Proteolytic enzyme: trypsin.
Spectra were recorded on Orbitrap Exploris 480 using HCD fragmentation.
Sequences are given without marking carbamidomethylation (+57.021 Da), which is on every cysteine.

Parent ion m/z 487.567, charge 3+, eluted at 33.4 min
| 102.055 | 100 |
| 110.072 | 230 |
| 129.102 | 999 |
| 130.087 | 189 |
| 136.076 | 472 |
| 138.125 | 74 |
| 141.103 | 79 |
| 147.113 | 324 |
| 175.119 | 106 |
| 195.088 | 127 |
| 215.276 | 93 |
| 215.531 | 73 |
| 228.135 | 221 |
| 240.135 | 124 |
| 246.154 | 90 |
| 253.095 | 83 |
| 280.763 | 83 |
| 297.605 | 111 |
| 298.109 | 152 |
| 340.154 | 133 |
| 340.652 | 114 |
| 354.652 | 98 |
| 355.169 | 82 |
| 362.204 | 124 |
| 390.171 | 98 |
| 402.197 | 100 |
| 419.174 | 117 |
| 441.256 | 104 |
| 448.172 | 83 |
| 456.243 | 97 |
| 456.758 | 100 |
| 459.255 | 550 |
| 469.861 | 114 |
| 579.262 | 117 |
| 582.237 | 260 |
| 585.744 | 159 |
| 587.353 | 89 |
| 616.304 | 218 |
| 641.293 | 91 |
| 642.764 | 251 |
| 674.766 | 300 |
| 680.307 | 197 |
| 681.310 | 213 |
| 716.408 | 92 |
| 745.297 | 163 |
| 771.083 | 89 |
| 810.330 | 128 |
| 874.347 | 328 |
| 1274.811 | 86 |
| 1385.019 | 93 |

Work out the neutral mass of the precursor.
From (m/z − 1.00728) × 3 we get 1459.679 Da.

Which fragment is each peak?
147.113 y1 +K, 362.204 y3 +SQ, 459.255 y4 +P, 587.353 y5 +K, 716.408 y6 +E, 419.174 b3 +M[Oxidation]RD, 582.237 b4 +Y, 745.297 b5 +Y, 874.347 b6 +E, 129.102 y1-H2O, 130.087 y1-NH3, 102.055 imm E, 136.076 imm Y

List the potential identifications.
M[Oxidation]RDYYEKPSQK [very strong, 99%]

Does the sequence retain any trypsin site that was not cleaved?
1 left uncut: after R2.

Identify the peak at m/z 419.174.
m/z 419.174 = b3; the first 3 residues (MRD), charge 1+.

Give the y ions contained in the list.
y1, y3, y4, y5 and y6.

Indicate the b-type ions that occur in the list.
b3, b4, b5 and b6.